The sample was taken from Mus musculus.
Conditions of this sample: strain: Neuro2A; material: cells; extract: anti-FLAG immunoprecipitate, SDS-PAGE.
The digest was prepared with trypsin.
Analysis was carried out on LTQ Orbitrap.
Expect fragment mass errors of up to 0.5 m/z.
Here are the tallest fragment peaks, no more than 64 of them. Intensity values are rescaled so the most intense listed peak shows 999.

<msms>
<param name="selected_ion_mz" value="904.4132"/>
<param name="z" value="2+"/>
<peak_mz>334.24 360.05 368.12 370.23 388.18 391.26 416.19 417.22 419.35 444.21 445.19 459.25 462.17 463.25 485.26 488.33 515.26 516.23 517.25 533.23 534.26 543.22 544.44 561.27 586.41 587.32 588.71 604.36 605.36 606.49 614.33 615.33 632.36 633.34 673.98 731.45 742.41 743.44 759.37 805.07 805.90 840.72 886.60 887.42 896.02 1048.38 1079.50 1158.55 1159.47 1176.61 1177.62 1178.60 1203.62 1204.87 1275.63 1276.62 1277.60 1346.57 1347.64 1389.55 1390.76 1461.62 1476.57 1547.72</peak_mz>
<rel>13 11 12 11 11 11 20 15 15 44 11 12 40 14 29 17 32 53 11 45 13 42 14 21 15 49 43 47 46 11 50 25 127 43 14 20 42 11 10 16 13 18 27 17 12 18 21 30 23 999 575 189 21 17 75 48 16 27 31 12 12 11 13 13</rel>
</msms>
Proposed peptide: AGAFDAVPC(pam)YHWSAGGK
P(correct): 75%
Precursor neutral mass: 1806.812 Da
Assigned peaks: b5-H2O = 444.21, b5-H2O 13C = 445.19, b5 = 462.17, b5 13C = 463.25, b6-H2O = 515.26, b6-NH3 = 516.23, b6-NH3 13C = 517.25, b6 = 533.23, b6 13C = 534.26, y6-H2O = 587.32, y10²⁺ = 588.71, a7 = 604.36, y6 = 605.36, y6 13C = 606.49, b7-H2O = 614.33, b7 = 632.36, b7 13C = 633.34, y7 = 742.41, y7 13C = 743.44, y9 = 1079.50, y10-H2O = 1158.55, y10 = 1176.61, y10 13C = 1177.62, b11 = 1203.62, y11 = 1275.63, y11 13C = 1276.62, y12 = 1346.57, b14 = 1547.72